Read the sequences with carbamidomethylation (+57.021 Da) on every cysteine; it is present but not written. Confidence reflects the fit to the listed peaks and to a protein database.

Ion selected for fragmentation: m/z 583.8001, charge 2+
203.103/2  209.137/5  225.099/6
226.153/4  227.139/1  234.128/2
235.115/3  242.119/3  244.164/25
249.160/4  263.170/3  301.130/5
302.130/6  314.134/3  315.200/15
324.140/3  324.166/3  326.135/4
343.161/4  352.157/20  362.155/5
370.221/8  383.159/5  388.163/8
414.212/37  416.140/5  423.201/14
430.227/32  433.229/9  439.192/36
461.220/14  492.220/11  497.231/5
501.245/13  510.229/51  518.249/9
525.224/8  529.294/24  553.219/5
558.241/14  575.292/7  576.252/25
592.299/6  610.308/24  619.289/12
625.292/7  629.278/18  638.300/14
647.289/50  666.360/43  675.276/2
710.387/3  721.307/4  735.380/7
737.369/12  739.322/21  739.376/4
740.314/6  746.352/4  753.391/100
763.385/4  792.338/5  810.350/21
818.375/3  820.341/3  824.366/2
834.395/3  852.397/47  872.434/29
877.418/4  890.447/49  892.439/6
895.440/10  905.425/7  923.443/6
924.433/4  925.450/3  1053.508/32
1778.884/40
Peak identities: 753.391 y7, 890.447 y8, 852.397 b7, 666.360 y6, 414.212 b3, 439.192 int. SHVD, 1053.508 y9, 430.227 y4, 872.434 y8-H2O, 244.164 y2, 529.294 y5, 610.308 a5, 315.200 y3, 638.300 b5, 501.245 b4, 737.369 b6, 895.440 a8, 518.249 y9-H2O^2, 388.163 int. YHS, 735.380 y7-H2O, 905.425 b8-H2O, 575.292 prec-NH3^2, 923.443 b8, 225.099 int. HS, 362.155 int. HSH, 301.130 int. YH, 226.153 y2-H2O, 249.160 a2, 324.166 int. SHV, 834.395 b7-H2O, 227.139 y2-NH3
Rank 1: IYHSHVDAPK (prob. 99%)
PTMs: none; Elemental formula: C53H79N15O15; Calculated mass: 1165.5880 Da; Precursor error: -2.0 ppm; Source protein: Ceruloplasmin (Cp, Q61147); Protein positions: 177-186; Taxon: Mus musculus

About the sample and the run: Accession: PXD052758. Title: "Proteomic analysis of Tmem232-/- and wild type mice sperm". Sample species: Mus musculus. The study asks how loss of the transmembrane protein TMEM232 causes immotile, malformed sperm and male infertility in mice. Sperm from caudal epididymides of three Tmem232 knockout and three wild-type adult mice were compared by TMT-labelled quantitative proteomics. The sample: material: sperm from caudal epididymis; time: 8 weeks old; multiplexed genotypes: Tmem232 knockout and wild type. Enzymatic digestion was performed using trypsin. Spectrometer: timsTOF Pro. Charge deconvolution was applied to those fragments whose charge was readable.